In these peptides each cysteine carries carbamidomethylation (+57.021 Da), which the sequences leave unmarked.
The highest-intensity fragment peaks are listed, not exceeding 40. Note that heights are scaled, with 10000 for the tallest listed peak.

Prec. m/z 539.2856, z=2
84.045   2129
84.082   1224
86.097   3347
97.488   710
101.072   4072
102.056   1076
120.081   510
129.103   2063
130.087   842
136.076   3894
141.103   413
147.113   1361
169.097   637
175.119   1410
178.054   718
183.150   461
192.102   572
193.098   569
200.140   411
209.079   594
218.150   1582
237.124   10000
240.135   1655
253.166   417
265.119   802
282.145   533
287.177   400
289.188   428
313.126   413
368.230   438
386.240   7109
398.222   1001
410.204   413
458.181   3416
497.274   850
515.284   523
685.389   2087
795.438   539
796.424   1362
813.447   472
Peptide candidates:
  TYQGLEPAAK, probability 99%
Elemental formula: C48H76N12O16 | Monoisotopic mass: 1076.5502 Da | Matched intensity: 82% | Cleavages seen: 7 of 9 | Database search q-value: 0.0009
Fragment annotation: 147.113 (y1); 218.150 (y2); 289.188 (y3); 386.240 (y4); 515.284 (y5); 685.389 (y7); 813.447 (y8); 265.119 (b2); 129.103 (y1-H2O); 130.087 (y1-NH3); 200.140 (y2-H2O); 368.230 (y4-H2O); 497.274 (y5-H2O); 795.438 (y8-H2O); 796.424 (y8-NH3); 398.222 (y8-H2O 2+); 237.124 (a2); 141.103 (int. PA-CO); 169.097 (int. PA); 240.135 (int. PAA); 84.045 (Imm-E-H2O); 84.082 (Imm-K-NH3); 86.097 (Imm-L/I); 101.072 (Imm-Q); 102.056 (Imm-E); 136.076 (Imm-Y)

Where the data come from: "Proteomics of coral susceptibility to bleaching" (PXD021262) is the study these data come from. The peptides come from proteins digested with trypsin. Instrument: Q Exactive, HCD.